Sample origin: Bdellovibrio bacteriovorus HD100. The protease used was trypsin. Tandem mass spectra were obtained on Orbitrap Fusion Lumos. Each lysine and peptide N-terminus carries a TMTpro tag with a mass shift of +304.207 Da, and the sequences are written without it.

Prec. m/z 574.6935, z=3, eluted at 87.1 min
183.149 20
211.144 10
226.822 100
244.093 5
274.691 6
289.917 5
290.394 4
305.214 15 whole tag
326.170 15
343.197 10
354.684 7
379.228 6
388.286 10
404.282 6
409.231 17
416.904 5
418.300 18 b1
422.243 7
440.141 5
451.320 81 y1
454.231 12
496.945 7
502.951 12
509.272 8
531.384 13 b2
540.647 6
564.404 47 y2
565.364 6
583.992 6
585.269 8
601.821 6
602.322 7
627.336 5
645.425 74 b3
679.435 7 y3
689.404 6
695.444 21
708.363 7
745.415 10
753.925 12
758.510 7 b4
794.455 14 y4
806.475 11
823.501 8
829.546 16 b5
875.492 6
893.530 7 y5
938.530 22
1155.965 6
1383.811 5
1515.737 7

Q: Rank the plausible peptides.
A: ILNIAVDDLK 0.99

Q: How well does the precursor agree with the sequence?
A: theoretical_mz=574.6934; error=+0.1 ppm.

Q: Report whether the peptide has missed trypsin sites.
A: None present.

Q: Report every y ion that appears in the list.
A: y1, y2, y3, y4 and y5.

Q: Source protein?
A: Soluble lytic murein transglycosylase (Bd1285, Q6MNH0), residues 520 to 529.